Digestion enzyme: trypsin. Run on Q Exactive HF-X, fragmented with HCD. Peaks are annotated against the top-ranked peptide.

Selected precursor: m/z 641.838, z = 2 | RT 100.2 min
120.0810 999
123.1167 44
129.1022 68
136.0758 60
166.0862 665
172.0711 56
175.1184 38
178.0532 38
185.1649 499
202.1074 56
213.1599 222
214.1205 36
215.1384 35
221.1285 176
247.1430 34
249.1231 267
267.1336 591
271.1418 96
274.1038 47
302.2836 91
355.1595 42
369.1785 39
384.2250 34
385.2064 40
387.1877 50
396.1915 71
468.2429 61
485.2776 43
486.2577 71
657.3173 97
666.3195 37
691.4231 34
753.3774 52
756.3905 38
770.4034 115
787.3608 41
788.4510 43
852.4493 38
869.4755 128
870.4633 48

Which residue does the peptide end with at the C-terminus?
Phenylalanine [F].

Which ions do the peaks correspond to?
y1 = 166.0862 | y2 = 267.1336 | b2 = 213.1599 | b4 = 385.2064 | b5 = 486.2577 | b8 = 770.4034 | b9 = 869.4755 | y2-18 = 249.1231 | y3-18 = 396.1915 | y6-18 = 666.3195 | b5-18 = 468.2429 | b8-17 = 753.3774 | b9-17 = 852.4493 | a2 = 185.1649 | internal GN = 172.0711 | internal NV = 214.1205 | internal TI = 215.1384 | internal VF = 247.1430 | internal GNV = 271.1418 | internal GDT = 274.1038 | internal IGNV = 384.2250 | internal GDTI = 387.1877 | imm(F) = 120.0810

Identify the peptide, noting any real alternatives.
IVGDTIGNVFTF
Estimated confidence: 99%

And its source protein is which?
Chlorophyll binding protein (LHC, D7FKU4), residues 208 to 219.

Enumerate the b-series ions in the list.
b2, b4, b5, b8 and b9.